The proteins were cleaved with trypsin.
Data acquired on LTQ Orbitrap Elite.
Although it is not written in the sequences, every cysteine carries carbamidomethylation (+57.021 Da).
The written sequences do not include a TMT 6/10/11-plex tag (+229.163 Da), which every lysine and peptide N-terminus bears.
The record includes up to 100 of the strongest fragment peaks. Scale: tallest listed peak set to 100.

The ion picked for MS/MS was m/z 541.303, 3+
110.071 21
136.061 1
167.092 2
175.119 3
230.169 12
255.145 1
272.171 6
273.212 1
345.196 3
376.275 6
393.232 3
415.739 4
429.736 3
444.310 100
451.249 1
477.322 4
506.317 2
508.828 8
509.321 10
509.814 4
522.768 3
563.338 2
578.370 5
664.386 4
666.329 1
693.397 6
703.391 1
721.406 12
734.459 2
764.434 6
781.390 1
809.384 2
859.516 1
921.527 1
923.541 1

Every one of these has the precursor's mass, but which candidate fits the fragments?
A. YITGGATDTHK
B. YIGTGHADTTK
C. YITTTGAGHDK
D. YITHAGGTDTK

B, peptide YIGTGHADTTK.

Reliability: very high
Peak assignments:
ion	m/z
imm. H	110.071
intact tag	230.169
y1	376.275
b1	393.232
b6++	429.736
y6++	451.249
y2	477.322
b2	506.317
b8++	522.768
b3	563.338
y3	578.370
b4	664.386
y4	693.397
b5-H2O	703.391
b5	721.406
y5	764.434